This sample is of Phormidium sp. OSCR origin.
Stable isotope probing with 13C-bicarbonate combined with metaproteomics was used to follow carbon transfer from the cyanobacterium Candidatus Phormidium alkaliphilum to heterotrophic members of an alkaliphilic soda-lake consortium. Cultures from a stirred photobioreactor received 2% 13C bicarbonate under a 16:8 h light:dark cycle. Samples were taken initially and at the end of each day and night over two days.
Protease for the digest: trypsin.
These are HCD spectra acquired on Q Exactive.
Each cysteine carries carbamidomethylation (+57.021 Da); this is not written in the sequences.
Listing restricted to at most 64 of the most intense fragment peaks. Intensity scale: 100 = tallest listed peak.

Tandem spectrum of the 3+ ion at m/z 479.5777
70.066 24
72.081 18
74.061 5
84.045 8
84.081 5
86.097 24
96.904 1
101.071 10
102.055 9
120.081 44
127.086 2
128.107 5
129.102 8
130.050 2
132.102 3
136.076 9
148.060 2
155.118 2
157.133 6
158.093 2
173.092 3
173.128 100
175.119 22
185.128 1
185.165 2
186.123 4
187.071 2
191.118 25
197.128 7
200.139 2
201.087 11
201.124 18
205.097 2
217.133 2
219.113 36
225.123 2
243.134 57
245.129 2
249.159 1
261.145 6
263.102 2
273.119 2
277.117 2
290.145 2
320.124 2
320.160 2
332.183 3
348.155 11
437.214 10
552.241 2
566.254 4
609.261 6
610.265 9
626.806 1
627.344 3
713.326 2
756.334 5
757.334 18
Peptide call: KAQLGEPFEFDR
Match confidence: 0.99
Competing matches: none found
PTMs: none | Elemental formula: C65H97N17O20 | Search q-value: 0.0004 | Observed mass: 1435.711 Da
Peak annotations:
| m/z | ion |
|---|---|
| 70.066 | immonium P |
| 84.045 | immonium E-H2O |
| 84.081 | immonium K-NH3 |
| 86.097 | immonium L/I |
| 101.071 | immonium Q |
| 102.055 | immonium E |
| 120.081 | immonium F |
| 158.093 | y1-NH3 |
| 175.119 | y1 |
| 200.139 | b2 |
| 219.113 | y3^2 |
| 273.119 | y2-NH3 |
| 290.145 | y2 |
| 437.214 | y3 |
| 566.254 | y4 |
| 627.344 | b6 |
| 713.326 | y5 |